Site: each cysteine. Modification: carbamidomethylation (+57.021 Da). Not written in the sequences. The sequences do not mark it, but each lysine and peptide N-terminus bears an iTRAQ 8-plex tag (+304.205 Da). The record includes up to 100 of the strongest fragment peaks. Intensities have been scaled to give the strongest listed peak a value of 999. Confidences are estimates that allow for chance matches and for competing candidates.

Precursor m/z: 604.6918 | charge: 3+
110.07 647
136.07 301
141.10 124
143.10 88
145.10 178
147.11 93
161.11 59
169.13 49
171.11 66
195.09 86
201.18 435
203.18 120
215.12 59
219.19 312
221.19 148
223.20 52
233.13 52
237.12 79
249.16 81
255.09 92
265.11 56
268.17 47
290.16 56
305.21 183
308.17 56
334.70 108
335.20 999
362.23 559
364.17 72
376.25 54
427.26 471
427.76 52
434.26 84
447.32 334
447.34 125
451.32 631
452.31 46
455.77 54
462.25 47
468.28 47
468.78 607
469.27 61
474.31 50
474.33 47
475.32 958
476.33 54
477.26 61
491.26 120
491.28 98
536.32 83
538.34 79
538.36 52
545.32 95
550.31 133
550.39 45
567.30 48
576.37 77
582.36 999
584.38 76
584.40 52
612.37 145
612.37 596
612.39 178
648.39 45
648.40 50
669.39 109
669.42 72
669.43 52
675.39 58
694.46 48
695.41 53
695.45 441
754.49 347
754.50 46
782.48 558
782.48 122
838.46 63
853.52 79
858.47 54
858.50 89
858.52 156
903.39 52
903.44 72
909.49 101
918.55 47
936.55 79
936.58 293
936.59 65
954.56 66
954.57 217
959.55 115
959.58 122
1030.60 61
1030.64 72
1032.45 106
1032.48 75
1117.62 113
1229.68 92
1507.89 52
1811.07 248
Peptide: GIHGLATYIMK
ID confidence: 0.99
Modifications: only the fixed ones
Molecular formula: C69[13C]14H138N20[15N]2O20S
Monoisotopic mass: 1811.0589 Da
Error: -2.9 ppm
Intensity explained: 54%
Bond coverage: 10 of 10
Order not shown by the fragments: none
Fragment matches:
m/z 110.07: imm(H)
m/z 195.09: internal HG
m/z 335.20: b4 2+
m/z 362.23: b1
m/z 427.26: b6 2+
m/z 447.32: a2
m/z 451.32: y1
m/z 468.78: b7-H2O 2+
m/z 475.32: b2
m/z 550.31: b8-H2O 2+
m/z 582.36: y2
m/z 584.38: a3
m/z 612.37: b3
m/z 669.39: b4
m/z 695.45: y3
m/z 754.49: a5
m/z 782.48: b5
m/z 853.52: b6
m/z 858.50: y4
m/z 936.55: b7-H2O
m/z 954.57: b7
m/z 959.55: y5
m/z 1030.60: y6
m/z 1117.62: b8

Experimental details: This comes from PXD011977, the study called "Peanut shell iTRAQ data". The sample was obtained from Arachis hypogaea. Experimental condition: run type: fraction series; material: shell; extract: high-pH reversed-phase peptide fraction; itraq channels: mixed treatment conditions. Proteins were digested with trypsin. Instrument for these spectra: TripleTOF 5600.